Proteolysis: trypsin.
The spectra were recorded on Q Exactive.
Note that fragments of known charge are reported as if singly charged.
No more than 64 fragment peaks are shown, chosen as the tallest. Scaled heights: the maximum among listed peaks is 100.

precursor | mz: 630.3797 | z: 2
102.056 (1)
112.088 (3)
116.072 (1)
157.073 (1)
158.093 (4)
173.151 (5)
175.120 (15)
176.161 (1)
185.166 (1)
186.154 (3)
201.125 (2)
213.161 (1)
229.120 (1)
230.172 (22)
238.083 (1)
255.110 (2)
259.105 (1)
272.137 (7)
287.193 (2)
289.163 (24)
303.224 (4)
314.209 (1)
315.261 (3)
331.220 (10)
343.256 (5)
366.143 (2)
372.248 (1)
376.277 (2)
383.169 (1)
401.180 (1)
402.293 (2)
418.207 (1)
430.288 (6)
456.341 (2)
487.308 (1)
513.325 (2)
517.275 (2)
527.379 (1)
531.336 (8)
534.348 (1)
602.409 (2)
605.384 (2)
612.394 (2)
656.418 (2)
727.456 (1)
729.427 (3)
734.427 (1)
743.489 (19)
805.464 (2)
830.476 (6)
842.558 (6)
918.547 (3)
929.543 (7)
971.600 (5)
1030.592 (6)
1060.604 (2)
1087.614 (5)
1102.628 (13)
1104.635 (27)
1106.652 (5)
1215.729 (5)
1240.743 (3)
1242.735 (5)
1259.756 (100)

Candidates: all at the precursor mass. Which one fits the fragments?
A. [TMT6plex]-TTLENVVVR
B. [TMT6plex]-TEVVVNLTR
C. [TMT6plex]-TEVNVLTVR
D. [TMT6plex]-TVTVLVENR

(D)

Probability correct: 0.99
Peak identities: 102.056 is E immonium | 112.088 is R-NH3 immonium | 158.093 is y1-NH3 | 175.120 is y1 | 230.172 is cleaved tag | 272.137 is y2-NH3 | 289.163 is y2 | 303.224 is a1 | 314.209 is internal-TVL | 331.220 is b1 | 401.180 is y3-NH3 | 402.293 is a2 | 418.207 is y3 | 430.288 is b2 | 513.325 is b3-H2O | 517.275 is y4 | 531.336 is b3 | 612.394 is b4-H2O | 729.427 is y6 | 743.489 is b5 | 830.476 is y7 | 842.558 is b6 | 929.543 is y8 | 971.600 is b7 | 1259.756 is precursor